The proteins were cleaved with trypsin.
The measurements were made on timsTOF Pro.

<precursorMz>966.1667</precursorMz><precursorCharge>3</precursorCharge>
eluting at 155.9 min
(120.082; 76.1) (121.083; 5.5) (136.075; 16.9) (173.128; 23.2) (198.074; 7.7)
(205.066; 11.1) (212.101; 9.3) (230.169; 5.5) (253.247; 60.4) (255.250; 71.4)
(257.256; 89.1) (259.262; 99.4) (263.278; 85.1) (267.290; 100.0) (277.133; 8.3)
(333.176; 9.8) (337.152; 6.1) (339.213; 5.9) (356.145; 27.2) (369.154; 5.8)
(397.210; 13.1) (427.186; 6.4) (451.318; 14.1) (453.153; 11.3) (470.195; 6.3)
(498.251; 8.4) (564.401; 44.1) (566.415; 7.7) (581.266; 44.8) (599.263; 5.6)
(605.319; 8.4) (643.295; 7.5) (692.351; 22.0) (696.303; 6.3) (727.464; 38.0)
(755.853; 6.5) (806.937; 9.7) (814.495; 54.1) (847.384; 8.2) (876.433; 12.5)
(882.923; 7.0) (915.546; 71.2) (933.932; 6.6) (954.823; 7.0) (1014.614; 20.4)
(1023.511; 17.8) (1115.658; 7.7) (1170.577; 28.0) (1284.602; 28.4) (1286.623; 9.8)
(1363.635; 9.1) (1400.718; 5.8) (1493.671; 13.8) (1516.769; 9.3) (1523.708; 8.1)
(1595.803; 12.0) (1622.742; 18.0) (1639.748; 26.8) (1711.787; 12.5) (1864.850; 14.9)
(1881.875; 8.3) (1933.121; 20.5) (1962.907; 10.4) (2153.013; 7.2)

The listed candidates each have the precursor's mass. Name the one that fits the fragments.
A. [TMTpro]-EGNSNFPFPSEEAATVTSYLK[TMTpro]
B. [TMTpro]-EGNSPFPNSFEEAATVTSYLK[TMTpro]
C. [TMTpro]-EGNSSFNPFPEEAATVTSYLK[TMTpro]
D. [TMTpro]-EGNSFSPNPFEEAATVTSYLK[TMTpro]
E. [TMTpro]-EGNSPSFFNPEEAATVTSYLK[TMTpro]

E, that is, [TMTpro]-EGNSPSFFNPEEAATVTSYLK[TMTpro]. Matched b and y fragment ions: 10 for A, 10 for B, 12 for C, 11 for D and 15 for E.

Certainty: near certain
Explained peaks: 120.08 -> immonium F, 915.55 -> y5, 814.50 -> y4, 564.40 -> y2, 727.46 -> y3, 1284.60 -> b9, 1170.58 -> b8, 356.15 -> internal PEE, 1639.75 -> b12, 692.35 -> b4, 1014.61 -> y6, 1023.51 -> b7, 136.08 -> immonium Y, 1864.85 -> b15-18, 451.32 -> y1, 1493.67 -> b11-17, 876.43 -> b6, 806.94 -> y12(2+), 605.32 -> b3, 1115.66 -> y7, 599.26 -> internal PEEAAT